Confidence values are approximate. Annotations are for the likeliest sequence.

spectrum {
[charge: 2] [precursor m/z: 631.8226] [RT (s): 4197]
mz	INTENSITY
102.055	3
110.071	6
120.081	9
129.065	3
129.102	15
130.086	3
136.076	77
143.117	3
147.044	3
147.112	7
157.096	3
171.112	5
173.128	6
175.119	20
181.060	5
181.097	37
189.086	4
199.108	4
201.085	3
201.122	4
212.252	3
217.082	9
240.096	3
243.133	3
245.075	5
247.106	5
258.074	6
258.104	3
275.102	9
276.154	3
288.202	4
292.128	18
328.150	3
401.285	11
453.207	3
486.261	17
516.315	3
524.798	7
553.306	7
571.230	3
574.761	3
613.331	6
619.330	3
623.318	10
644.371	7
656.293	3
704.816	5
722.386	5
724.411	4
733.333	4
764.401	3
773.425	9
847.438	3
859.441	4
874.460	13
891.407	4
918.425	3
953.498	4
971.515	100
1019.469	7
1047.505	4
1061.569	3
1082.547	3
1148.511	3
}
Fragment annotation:
- 175.12: y1
- 288.20: y2
- 401.29: y3
- 516.32: y4
- 644.37: y5
- 874.46: y7
- 971.52: y8
- 486.26: y8^2+
- 292.13: b2
- 953.50: y8-H2O
- 1082.55: y9-NH3
- 275.10: b2-NH3
- 171.11: internal PT-CO
- 181.10: internal PT-H2O
- 199.11: internal PT
- 328.15: internal PTE
- 102.06: Imm-E
- 136.08: Imm-Y
Sequences that fit:
#1 YQPTEQDILR, 99%
Elemental formula: C55H87N15O19
Precursor error: +0.3 ppm
Bond coverage: 7 of 9
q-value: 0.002
From protein: Guanine nucleotide-binding protein G(o) subunit alpha (Gnao1, P18872)
Taxon: Mus musculus
Measured neutral mass: 1261.631 Da
Termini: one end was not made by the enzyme

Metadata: The analysed material came from Mus musculus. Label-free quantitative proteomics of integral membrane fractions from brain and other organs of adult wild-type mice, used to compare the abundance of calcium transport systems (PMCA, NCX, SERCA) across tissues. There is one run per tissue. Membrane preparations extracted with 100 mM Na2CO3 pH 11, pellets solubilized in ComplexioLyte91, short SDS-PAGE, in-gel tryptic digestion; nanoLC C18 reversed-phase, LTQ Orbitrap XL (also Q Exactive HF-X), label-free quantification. Sample conditions: genotype: wild type; material: forebrain; extract: integral membrane fraction (carbonate-extracted); time: adult. Cleaved with trypsin.